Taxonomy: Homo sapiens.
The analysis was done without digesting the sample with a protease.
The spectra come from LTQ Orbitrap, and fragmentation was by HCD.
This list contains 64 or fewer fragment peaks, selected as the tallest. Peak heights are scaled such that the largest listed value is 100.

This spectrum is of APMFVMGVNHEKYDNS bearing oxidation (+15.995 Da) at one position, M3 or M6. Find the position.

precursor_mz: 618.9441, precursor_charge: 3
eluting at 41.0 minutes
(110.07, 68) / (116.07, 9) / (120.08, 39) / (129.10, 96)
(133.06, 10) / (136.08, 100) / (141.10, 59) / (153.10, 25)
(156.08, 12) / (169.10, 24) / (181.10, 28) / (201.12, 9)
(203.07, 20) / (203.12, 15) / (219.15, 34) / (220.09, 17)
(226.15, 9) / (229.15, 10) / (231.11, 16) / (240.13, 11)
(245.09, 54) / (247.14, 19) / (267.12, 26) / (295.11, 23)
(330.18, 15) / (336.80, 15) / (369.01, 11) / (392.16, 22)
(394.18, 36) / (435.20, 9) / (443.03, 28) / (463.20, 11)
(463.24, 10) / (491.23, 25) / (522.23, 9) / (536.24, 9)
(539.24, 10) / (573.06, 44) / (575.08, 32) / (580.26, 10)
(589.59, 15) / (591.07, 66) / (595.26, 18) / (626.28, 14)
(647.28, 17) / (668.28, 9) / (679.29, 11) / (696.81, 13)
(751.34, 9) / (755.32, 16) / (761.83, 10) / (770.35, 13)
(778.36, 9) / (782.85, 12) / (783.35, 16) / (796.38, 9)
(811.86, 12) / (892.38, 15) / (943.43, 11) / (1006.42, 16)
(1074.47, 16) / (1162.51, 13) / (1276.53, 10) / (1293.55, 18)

Modification at M3 explains y11^2 at 647.28, y13^2 at 770.35 and y11 at 1293.55; modification at M6 does not. The residue carrying it is M3: APM(+15.99)FVMGVNHEKYDNS.

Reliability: near certain, 99%
Fragment matches: imm Y = 136.08 | imm H = 110.07 | a2 = 141.10 | imm F = 120.08 | M(+15.99)FV internal = 394.18 | PM(+15.99)FV internal = 491.23 | b2 = 169.10 | PM(+15.99)F internal = 392.16 | y2-NH3 = 203.07 | y15^3 = 595.26 | y11 = 1293.55 | y2 = 220.09 | y11^2 = 647.28 | y6 = 755.32 | y8 = 1006.42 | y7 = 892.38 | y5 = 626.28 | y13^2 = 770.35 | y10 = 1162.51 | y12^2 = 696.81 | PM(+15.99)FVMG internal = 679.29 | b4 = 463.20 | y11-NH3 = 1276.53 | y13-NH3^2 = 761.83 | a4 = 435.20 | EKYD internal = 536.24